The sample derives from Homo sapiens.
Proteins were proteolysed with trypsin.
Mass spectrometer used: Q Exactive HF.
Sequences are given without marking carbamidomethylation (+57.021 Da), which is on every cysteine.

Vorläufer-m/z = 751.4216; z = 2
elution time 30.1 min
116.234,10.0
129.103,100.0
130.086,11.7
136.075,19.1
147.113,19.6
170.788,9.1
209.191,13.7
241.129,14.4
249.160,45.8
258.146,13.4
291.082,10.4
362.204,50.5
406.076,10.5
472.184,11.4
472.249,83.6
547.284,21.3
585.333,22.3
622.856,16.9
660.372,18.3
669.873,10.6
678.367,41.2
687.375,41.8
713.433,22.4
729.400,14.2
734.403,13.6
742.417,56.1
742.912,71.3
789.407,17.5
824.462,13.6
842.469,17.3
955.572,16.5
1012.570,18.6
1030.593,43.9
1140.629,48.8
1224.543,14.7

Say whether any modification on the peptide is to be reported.
No, none to report.

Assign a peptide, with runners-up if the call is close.
TRVDLKELGQSQK [0.99]

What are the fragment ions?
129.103 (y1-H2O) | 130.086 (y1-NH3) | 147.113 (y1) | 241.129 (b2-NH3) | 258.146 (y2-NH3) | 362.204 (y3) | 472.249 (b4) | 547.284 (y5) | 585.333 (b5) | 622.856 (y11^2+) | 660.372 (y6) | 678.367 (b12^2+) | 713.433 (b6) | 742.417 (precursor-H2O^2+) | 742.912 (precursor-NH3^2+) | 789.407 (y7) | 824.462 (b7-H2O) | 842.469 (b7) | 955.572 (b8) | 1012.570 (b9) | 1030.593 (y9) | 1140.629 (b10)

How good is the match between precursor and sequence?
That is an error of +1.8 ppm, since the calculated m/z is 751.4203.